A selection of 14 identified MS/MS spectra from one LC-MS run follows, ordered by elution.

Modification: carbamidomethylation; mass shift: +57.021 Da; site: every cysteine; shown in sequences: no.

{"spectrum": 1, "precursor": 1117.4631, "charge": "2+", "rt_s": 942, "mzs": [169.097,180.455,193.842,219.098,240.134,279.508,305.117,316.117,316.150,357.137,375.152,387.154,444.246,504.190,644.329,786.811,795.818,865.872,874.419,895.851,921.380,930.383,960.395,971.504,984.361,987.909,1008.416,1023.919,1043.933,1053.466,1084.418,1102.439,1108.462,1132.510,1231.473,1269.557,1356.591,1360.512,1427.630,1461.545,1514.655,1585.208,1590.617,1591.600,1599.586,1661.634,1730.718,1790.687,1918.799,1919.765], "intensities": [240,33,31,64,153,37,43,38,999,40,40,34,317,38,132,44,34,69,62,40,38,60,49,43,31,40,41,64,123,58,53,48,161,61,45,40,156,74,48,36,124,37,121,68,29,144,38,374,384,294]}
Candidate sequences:
#1 STADESESASHEETEAEKPAE (prob. 99%)
PTMs: none
Molecular formula: C88H136N24O44
Matched intensity: 81%
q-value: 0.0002
Marked peaks: 219.10 y2 +AE, 316.15 y3 +P, 444.25 y4 +K, 644.33 y6 +AE, 874.42 y8 +TE, 1132.51 y10 +EE, 1269.56 y11 +H, 1356.59 y12 +S, 1427.63 y13 +A, 1514.66 y14 +S, 1730.72 y16 +SE, 865.87 y16^2+, 930.38 y17^2+ +E, 987.91 y18^2+ +D, 375.15 b4, 504.19 b5 +E, 1102.44 b11, 1231.47 b12 +E, 1360.51 b13 +E, 1461.55 b14 +T, 1590.62 b15 +E, 795.82 b15^2+, 1661.63 b16 +A, 1790.69 b17 +E, 895.85 b17^2+, 1918.80 b18 +K, 1008.42 b19^2+ +P, 1043.93 b20^2+ +A, 921.38 y17-H2O^2+, 357.14 b4-H2O, 1084.42 b11-H2O, 786.81 b15-H2O^2+, 1108.46 prec-H2O^2+, 169.10 PA internal, 316.12 ADE internal

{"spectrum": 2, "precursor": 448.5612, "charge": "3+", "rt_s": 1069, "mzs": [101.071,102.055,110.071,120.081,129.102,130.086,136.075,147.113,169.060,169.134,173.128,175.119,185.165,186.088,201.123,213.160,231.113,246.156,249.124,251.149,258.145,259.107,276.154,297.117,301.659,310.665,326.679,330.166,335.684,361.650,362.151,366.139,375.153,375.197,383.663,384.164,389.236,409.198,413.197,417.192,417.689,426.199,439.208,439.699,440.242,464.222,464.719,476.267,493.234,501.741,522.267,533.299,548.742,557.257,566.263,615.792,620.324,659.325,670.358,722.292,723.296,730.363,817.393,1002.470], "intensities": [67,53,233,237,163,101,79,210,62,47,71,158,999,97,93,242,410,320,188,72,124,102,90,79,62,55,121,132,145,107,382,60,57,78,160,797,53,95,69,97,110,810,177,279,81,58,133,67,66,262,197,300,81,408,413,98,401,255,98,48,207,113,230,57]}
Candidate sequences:
#1 LVEGQSAHFEAR (prob. 99%)
PTMs: none
Molecular formula: C58H90N18O19
Matched intensity: 42%
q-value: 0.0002
Marked peaks: 175.12 y1 +R, 246.16 y2 +A, 375.20 y3 +E, 522.27 y4 +F, 659.33 y5 +H, 330.17 y5^2+, 730.36 y6 +A, 817.39 y7 +S, 409.20 y7^2+, 1002.47 y9 +GQ, 501.74 y9^2+, 566.26 y10^2+ +E, 615.79 y11^2+ +V, 213.16 b2 +LV, 464.22 y8-H2O^2+, 464.72 y8-NH3^2+, 557.26 y10-H2O^2+, 185.17 a2, 186.09 GQ internal, 101.07 imm. Q, 102.06 imm. E, 110.07 imm. H, 120.08 imm. F

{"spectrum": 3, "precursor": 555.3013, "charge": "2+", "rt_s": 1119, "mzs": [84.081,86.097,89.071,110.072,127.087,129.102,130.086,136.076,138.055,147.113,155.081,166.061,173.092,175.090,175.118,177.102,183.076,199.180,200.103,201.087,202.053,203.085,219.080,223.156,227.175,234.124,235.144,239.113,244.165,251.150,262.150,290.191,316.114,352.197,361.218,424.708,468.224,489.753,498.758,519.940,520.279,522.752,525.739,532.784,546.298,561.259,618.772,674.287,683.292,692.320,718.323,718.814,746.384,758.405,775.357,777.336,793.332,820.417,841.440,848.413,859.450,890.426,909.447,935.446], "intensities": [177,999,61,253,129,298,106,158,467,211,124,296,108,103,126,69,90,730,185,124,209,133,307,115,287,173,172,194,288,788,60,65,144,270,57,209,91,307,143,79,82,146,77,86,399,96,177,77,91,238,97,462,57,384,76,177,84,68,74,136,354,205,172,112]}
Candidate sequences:
#1 IHTPDLGGTAK (prob. 90%)
PTMs: none
Molecular formula: C48H80N14O16
Matched intensity: 38%
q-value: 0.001
Marked peaks: 147.11 y1 +K, 758.41 y8, 859.45 y9 +T, 498.76 y10^2+ +H, 251.15 b2 +IH, 352.20 b3 +T, 129.10 y1-H2O, 130.09 y1-NH3, 841.44 y9-H2O, 489.75 y10-H2O^2+, 223.16 a2, 546.30 prec-H2O^2+, 84.08 imm. K-NH3, 86.10 imm. L/I, 110.07 imm. H

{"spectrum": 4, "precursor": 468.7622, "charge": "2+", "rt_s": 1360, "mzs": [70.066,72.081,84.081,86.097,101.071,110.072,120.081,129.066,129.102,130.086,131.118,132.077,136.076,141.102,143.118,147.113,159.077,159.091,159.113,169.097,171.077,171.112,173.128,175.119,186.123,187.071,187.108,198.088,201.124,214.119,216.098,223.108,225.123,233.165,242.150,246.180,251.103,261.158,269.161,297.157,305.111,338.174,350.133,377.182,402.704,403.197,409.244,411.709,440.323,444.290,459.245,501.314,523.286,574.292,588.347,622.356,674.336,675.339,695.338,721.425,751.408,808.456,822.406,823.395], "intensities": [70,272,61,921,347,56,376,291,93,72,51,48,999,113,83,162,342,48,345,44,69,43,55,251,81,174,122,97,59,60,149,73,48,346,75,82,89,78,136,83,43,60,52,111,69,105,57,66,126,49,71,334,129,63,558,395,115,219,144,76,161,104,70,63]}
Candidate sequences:
#1 GASVVNYVK (prob. 99%)
PTMs: none
Molecular formula: C42H69N11O13
Matched intensity: 35%
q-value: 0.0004
Marked peaks: 147.11 y1 +K, 246.18 y2 +V, 409.24 y3 +Y, 523.29 y4 +N, 622.36 y5 +V, 721.43 y6 +V, 808.46 y7 +S, 129.07 b2 +GA, 216.10 b3 +S, 129.10 y1-H2O, 130.09 y1-NH3, 198.09 b3-H2O, 297.16 b4-H2O, 101.07 a2, 377.18 VNY internal, 72.08 imm. V, 84.08 imm. K-NH3, 136.08 imm. Y

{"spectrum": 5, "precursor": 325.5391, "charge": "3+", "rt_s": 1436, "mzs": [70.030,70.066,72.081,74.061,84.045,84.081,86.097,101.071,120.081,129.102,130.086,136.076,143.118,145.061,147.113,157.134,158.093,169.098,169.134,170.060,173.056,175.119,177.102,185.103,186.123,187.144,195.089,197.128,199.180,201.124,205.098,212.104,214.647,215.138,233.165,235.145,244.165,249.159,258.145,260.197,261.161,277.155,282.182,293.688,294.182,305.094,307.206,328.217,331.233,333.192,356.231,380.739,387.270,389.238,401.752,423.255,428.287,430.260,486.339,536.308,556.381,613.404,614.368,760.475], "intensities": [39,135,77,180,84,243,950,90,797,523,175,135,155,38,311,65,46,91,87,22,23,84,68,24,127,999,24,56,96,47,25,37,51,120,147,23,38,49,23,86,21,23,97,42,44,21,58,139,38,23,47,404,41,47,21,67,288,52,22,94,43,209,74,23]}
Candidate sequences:
#1 TLFGKPALK (prob. 99%)
PTMs: none
Molecular formula: C47H79N11O11
Matched intensity: 75%
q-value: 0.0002
Marked peaks: 147.11 y1 +K, 74.06 y1^2+, 260.20 y2 +L, 331.23 y3 +A, 428.29 y4 +P, 214.65 y4^2+, 556.38 y5 +K, 613.40 y6 +G, 307.21 y6^2+, 760.48 y7 +F, 380.74 y7^2+, 215.14 b2 +TL, 129.10 y1-H2O, 130.09 y1-NH3, 197.13 b2-H2O, 187.14 a2, 169.10 PA internal, 177.10 FG-CO internal, 186.12 GK internal, 205.10 FG internal, 233.17 LF-CO internal, 261.16 LF internal, 282.18 PAL internal, 333.19 FGK internal, 70.07 imm. P, 84.08 imm. K-NH3, 86.10 imm. L/I, 120.08 imm. F

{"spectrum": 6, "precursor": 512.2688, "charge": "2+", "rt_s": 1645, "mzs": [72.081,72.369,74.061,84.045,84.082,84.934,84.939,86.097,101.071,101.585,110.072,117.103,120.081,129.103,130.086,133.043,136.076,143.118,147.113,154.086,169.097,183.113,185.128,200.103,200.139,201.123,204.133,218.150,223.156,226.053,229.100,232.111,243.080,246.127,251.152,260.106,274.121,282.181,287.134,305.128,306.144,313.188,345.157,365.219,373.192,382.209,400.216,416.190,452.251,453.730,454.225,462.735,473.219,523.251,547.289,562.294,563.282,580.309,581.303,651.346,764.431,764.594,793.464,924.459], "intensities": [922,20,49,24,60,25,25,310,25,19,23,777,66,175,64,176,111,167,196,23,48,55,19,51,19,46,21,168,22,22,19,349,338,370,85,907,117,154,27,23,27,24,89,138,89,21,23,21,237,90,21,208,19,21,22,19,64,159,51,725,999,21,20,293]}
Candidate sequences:
#1 VCLAQSFAK (prob. 99%)
PTMs: only the fixed ones
Molecular formula: C45H74N12O13S
Matched intensity: 77%
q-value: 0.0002
Marked peaks: 147.11 y1 +K, 218.15 y2 +A, 365.22 y3 +F, 452.25 y4 +S, 580.31 y5 +Q, 651.35 y6 +A, 764.43 y7 +L, 924.46 y8 +C, 462.74 y8^2+, 260.11 b2 +VC, 373.19 b3 +L, 129.10 y1-H2O, 130.09 y1-NH3, 200.14 y2-H2O, 201.12 y2-NH3, 562.29 y5-H2O, 563.28 y5-NH3, 453.73 y8-H2O^2+, 454.23 y8-NH3^2+, 232.11 a2, 185.13 LA internal, 200.10 AQ internal, 246.13 CL-CO internal, 274.12 CL internal, 287.13 AQS internal, 306.14 SFA internal, 313.19 LAQ internal, 345.16 CLA internal, 473.22 CLAQ internal, 72.08 imm. V, 84.05 imm. Q-NH3, 84.08 imm. K-NH3, 86.10 imm. L/I, 101.07 imm. Q, 120.08 imm. F, 133.04 imm. C(cam)

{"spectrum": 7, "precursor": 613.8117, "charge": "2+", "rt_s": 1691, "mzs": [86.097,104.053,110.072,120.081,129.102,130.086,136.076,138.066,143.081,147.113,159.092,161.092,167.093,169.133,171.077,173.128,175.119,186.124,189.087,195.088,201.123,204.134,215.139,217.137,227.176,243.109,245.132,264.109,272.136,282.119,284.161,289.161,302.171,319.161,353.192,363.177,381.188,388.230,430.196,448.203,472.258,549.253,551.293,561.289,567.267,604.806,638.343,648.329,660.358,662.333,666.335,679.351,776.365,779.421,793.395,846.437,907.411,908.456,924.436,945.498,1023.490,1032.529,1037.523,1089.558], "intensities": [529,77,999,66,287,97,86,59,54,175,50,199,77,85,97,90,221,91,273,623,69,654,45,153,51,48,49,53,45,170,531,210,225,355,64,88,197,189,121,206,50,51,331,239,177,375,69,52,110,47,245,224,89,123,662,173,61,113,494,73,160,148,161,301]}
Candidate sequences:
#1 HGSVWVLEDGK (prob. 99%)
PTMs: none
Molecular formula: C55H83N15O17
Matched intensity: 59%
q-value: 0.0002
Marked peaks: 147.11 y1 +K, 204.13 y2 +G, 319.16 y3 +D, 448.20 y4 +E, 561.29 y5 +L, 660.36 y6 +V, 846.44 y7 +W, 945.50 y8 +V, 1032.53 y9 +S, 1089.56 y10 +G, 195.09 b2 +HG, 282.12 b3 +S, 381.19 b4 +V, 567.27 b5 +W, 666.34 b6 +V, 779.42 b7 +L, 908.46 b8 +E, 1023.49 b9 +D, 129.10 y1-H2O, 130.09 y1-NH3, 186.12 y2-H2O, 430.20 y4-H2O, 264.11 b3-H2O, 363.18 b4-H2O, 549.25 b5-H2O, 648.33 b6-H2O, 167.09 a2, 353.19 a4, 638.34 a6, 604.81 prec-H2O^2+, 472.26 SVWV internal, 86.10 imm. L/I, 110.07 imm. H, 159.09 imm. W

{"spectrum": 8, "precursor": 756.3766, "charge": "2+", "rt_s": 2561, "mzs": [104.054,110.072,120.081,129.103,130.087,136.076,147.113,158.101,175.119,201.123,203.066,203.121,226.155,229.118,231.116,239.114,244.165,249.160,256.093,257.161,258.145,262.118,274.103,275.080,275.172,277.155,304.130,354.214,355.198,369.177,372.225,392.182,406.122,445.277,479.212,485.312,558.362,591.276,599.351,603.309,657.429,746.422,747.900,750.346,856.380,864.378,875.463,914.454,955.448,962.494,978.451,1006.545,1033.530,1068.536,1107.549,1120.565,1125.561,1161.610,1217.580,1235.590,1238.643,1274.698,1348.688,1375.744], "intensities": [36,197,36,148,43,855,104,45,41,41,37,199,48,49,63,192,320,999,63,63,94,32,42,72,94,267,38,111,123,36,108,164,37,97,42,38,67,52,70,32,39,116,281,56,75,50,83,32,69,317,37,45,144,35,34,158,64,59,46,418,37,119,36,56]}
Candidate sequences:
#1 YLDSASEFNIQPK (prob. 99%)
PTMs: none
Molecular formula: C68H102N16O23
Matched intensity: 66%
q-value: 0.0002
Marked peaks: 147.11 y1 +K, 244.17 y2 +P, 372.23 y3 +Q, 485.31 y4 +I, 599.35 y5 +N, 746.42 y6 +F, 875.46 y7 +E, 962.49 y8 +S, 1033.53 y9 +A, 1120.57 y10 +S, 1235.59 y11 +D, 277.16 b2 +YL, 392.18 b3 +D, 479.21 b4 +S, 129.10 y1-H2O, 130.09 y1-NH3, 226.16 y2-H2O, 354.21 y3-H2O, 355.20 y3-NH3, 1217.58 y11-H2O, 249.16 a2, 201.12 LD-CO internal, 203.07 DS internal, 229.12 LD internal, 256.09 DSA-H2O internal, 262.12 FN internal, 274.10 DSA internal, 120.08 imm. F, 136.08 imm. Y
Likely co-fragmented peptide: HTLCMNVVLGIQK, 2+, precursor 756.90. Ions: 239.11 b2, 275.17 y2, 445.28 y4, 558.36 y5, 657.43 y6, 856.38 b7, 955.45 b8, 1068.54 b9, 1125.56 b10, 1161.61 y10, 1238.64 b11, 1274.70 y11, 1375.74 y12

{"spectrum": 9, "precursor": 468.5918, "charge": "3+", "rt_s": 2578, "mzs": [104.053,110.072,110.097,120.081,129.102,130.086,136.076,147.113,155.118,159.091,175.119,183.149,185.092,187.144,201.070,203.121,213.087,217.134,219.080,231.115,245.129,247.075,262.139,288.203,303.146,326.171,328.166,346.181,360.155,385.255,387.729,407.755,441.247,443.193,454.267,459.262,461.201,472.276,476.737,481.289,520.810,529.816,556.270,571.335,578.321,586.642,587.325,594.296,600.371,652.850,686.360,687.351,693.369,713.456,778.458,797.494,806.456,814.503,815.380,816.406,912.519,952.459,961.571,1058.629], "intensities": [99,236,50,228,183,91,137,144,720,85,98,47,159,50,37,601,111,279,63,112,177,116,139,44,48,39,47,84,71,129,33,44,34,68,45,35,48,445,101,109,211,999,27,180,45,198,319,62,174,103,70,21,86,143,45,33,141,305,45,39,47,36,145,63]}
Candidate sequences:
#1 VMDPFTIKPIDK (prob. 99%)
PTMs: none
Molecular formula: C65H106N14O18S
Matched intensity: 66%
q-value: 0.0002
Marked peaks: 147.11 y1 +K, 262.14 y2 +D, 472.28 y4 +PI, 600.37 y5 +K, 713.46 y6 +I, 814.50 y7 +T, 407.76 y7^2+, 961.57 y8 +F, 481.29 y8^2+, 1058.63 y9 +P, 529.82 y9^2+, 587.33 y10^2+ +D, 652.85 y11^2+ +M, 231.12 b2 +VM, 443.19 b4 +DP, 129.10 y1-H2O, 130.09 y1-NH3, 454.27 y4-H2O, 520.81 y9-H2O^2+, 578.32 y10-H2O^2+, 203.12 a2, 185.09 DP-CO internal, 213.09 DP internal, 217.13 PF-CO internal, 219.08 MD-CO internal, 245.13 PF internal, 247.08 MD internal, 326.17 PID internal, 360.16 DPF internal, 459.26 PFTI internal, 461.20 DPFT internal, 104.05 imm. M, 120.08 imm. F

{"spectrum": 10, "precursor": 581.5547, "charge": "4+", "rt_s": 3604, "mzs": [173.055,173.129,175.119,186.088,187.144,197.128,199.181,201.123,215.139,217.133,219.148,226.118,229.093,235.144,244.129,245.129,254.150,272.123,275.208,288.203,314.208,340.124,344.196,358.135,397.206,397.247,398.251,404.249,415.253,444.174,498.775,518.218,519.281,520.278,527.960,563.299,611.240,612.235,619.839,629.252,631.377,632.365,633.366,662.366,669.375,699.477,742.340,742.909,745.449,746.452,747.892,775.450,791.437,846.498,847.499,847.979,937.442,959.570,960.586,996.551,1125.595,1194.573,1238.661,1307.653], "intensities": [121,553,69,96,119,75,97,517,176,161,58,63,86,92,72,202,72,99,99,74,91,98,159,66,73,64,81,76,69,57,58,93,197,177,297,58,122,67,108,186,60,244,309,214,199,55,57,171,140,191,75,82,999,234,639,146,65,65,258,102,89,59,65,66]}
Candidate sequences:
#1 DGVGDGQLPFVIEHEVENIKK (prob. 99%)
PTMs: none
Molecular formula: C103H163N27O34
Matched intensity: 34%
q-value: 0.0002
Marked peaks: 275.21 y2 +KK, 631.38 y5 +ENI, 996.55 y8 +HEV, 498.78 y8^2+, 1125.60 y9 +E, 563.30 y9^2+, 619.84 y10^2+ +I, 669.38 y11^2+ +V, 742.91 y12^2+ +F, 791.44 y13^2+ +P, 527.96 y13^3+, 847.98 y14^2+ +L, 173.06 b2 +DG, 272.12 b3 +V, 444.17 b5 +GD, 629.25 b7 +GQ, 742.34 b8 +L, 611.24 b7-H2O, 244.13 a3, 344.20 PFV internal, 358.14 GDGQ internal

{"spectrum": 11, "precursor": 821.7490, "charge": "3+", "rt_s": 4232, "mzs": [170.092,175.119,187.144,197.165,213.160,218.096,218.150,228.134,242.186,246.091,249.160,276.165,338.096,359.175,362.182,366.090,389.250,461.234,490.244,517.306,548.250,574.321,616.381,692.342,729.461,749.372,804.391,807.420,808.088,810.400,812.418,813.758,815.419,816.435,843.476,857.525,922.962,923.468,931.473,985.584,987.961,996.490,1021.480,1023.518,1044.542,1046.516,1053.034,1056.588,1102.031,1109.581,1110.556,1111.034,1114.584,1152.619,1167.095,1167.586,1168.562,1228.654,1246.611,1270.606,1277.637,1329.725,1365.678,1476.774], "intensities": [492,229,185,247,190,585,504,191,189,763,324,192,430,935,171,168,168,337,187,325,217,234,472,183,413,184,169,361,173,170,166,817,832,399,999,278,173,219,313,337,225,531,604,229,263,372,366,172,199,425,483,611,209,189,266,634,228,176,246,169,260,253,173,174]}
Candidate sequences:
#1 NMLLFACHFTNEGAQLVQLTR (prob. 99%)
PTMs: only the fixed ones
Molecular formula: C108H171N31O31S2
Matched intensity: 36%
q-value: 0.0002
Marked peaks: 175.12 y1 +R, 276.17 y2 +T, 389.25 y3 +L, 517.31 y4 +Q, 616.38 y5 +V, 729.46 y6 +L, 857.53 y7 +Q, 985.58 y9 +GA, 1228.65 y11 +NE, 1329.73 y12 +T, 1476.77 y13 +F, 807.42 y14^2+ +H, 922.96 y16^2+ +AC, 996.49 y17^2+ +F, 1053.03 y18^2+ +L, 1109.58 y19^2+ +L, 246.09 b2 +NM, 359.18 b3 +L, 987.96 y17-NH3^2+, 218.10 a2, 923.47 y16^2+ iso1

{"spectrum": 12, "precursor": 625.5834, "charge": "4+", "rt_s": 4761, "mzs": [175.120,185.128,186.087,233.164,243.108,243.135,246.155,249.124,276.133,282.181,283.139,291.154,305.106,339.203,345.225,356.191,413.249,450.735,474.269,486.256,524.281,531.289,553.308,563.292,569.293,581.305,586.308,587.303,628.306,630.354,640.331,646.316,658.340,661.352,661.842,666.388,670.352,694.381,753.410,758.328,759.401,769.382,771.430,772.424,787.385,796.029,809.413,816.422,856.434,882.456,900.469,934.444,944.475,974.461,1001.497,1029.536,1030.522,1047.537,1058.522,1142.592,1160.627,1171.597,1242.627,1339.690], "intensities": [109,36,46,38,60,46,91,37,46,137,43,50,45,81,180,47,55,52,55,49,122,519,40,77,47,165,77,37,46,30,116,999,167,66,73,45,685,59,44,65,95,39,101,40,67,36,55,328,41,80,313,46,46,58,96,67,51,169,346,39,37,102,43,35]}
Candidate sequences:
#1 LGSEVTAIEFLPAIGGQGIDGEVAR (prob. 99%)
PTMs: none
Molecular formula: C110H179N29O37
Matched intensity: 82%
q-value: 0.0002
Marked peaks: 175.12 y1 +R, 246.16 y2 +A, 345.23 y3 +V, 474.27 y4 +E, 531.29 y5 +G, 646.32 y6 +D, 759.40 y7 +I, 816.42 y8 +G, 944.48 y9 +Q, 1001.50 y10 +G, 1058.52 y11 +G, 1171.60 y12 +I, 586.31 y12^2+, 1242.63 y13 +A, 1339.69 y14 +P, 670.35 y14^2+, 486.26 b5, 587.30 b6 +T, 658.34 b7 +A, 771.43 b8 +I, 900.47 b9 +E, 1047.54 b10 +F, 1160.63 b11 +L, 628.31 y6-H2O, 661.35 y14-H2O^2+, 661.84 y14-NH3^2+, 856.43 y17-NH3^2+, 569.29 b6-H2O, 640.33 b7-H2O, 753.41 b8-H2O, 882.46 b9-H2O, 1029.54 b10-H2O, 185.13 AI internal, 186.09 GQ internal, 243.11 GGQ internal, 243.14 IE internal, 282.18 LPA internal, 339.20 PAIG internal, 356.19 IGGQ internal, 524.28 PAIGGQ internal

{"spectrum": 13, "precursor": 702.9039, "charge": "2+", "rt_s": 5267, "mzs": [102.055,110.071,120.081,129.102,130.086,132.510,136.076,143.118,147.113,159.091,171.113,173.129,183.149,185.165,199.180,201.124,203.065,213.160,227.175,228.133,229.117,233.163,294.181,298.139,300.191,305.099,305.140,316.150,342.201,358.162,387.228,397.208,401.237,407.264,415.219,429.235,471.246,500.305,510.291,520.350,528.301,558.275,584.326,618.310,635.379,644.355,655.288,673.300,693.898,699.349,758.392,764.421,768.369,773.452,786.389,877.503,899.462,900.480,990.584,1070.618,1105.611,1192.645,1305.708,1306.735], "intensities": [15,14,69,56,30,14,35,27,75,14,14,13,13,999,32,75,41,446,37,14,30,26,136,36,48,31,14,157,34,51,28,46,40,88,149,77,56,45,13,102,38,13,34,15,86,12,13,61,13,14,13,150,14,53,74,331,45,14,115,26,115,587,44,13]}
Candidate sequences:
#1 VLSDILEDLLFK (prob. 99%)
PTMs: none
Molecular formula: C66H109N13O20
Matched intensity: 86%
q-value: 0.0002
Marked peaks: 147.11 y1 +K, 294.18 y2 +F, 407.26 y3 +L, 520.35 y4 +L, 635.38 y5 +D, 764.42 y6 +E, 877.50 y7 +L, 990.58 y8 +I, 1105.61 y9 +D, 1192.65 y10 +S, 213.16 b2 +VL, 300.19 b3 +S, 415.22 b4 +D, 528.30 b5 +I, 129.10 y1-H2O, 130.09 y1-NH3, 644.36 y11-H2O^2+, 397.21 b4-H2O, 510.29 b5-H2O, 185.17 a2, 500.31 a5, 693.90 prec-H2O^2+, 173.13 LS-CO internal, 199.18 IL-CO internal, 201.12 LS internal, 203.07 SD internal, 227.18 IL internal, 229.12 DI internal, 298.14 LSD-H2O internal, 316.15 LSD internal, 342.20 DIL internal, 358.16 LED internal, 429.24 LSDI internal, 471.25 DILE internal, 102.06 imm. E, 120.08 imm. F

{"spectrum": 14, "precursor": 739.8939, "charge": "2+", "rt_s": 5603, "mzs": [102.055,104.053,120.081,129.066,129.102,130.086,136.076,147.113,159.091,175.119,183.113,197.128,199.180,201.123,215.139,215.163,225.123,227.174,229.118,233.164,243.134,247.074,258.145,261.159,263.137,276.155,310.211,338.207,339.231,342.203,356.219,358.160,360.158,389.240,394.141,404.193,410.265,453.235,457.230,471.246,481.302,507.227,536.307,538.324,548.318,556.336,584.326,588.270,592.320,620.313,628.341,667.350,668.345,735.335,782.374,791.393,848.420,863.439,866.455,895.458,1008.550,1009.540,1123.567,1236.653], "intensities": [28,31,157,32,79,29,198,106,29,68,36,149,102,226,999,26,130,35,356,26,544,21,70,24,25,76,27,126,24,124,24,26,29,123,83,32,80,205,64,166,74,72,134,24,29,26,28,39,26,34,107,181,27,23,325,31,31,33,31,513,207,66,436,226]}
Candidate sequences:
#1 EIIDIIDMFLEK (prob. 99%)
PTMs: none
Molecular formula: C68H111N13O21S
Matched intensity: 82%
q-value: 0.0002
Marked peaks: 147.11 y1 +K, 276.16 y2 +E, 389.24 y3 +L, 536.31 y4 +F, 667.35 y5 +M, 782.37 y6 +D, 895.46 y7 +I, 1008.55 y8 +I, 1123.57 y9 +D, 1236.65 y10 +I, 243.13 b2 +EI, 356.22 b3 +I, 471.25 b4 +D, 584.33 b5 +I, 129.10 y1-H2O, 130.09 y1-NH3, 258.15 y2-H2O, 225.12 b2-H2O, 338.21 b3-H2O, 453.24 b4-H2O, 102.06 a1, 215.14 a2, 556.34 a5, 199.18 II-CO internal, 201.12 ID-CO internal, 227.17 II internal, 229.12 ID internal, 233.16 FL-CO internal, 247.07 DM internal, 261.16 FL internal, 342.20 IID internal, 360.16 IDM internal, 394.14 DMF internal, 457.23 DIID internal, 507.23 IDMF internal, 104.05 imm. M, 120.08 imm. F

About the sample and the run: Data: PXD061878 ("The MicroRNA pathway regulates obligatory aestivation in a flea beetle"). Sample source (organism): Psylliodes chrysocephalus. Digest: trypsin. Instrument and fragmentation method: Q Exactive, HCD.